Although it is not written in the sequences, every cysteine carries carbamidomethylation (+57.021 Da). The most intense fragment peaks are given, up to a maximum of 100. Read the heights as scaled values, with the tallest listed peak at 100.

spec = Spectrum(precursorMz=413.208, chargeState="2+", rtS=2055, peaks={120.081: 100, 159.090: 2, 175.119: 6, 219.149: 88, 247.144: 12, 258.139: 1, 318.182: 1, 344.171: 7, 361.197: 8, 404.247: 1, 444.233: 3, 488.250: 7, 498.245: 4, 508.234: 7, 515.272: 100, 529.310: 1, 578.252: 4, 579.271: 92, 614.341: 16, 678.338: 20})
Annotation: 175.12 [y1], 361.20 [y2], 508.23 [y3], 579.27 [y4], 678.34 [y5], 247.14 [b2], 318.18 [b3], 344.17 [y2-17], 444.23 [y3-64], 515.27 [y4-64], 614.34 [y5-64], 219.15 [a2], 120.08 [Imm-F], 159.09 [Imm-W]
ID: FVAM(ox)WR
How sure: firm
Theoretical neutral mass: 824.4003 Da
Matched intensity: 96%
Protein: Serine/threonine-protein phosphatase 2A regulatory subunit B'' subunit beta (PPP2R3B, Q9Y5P8)
Location: 199-204
Taxon: Homo sapiens

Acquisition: The material is from Homo sapiens. Proteins were cut into peptides with trypsin. Note that fragmentation was by HCD.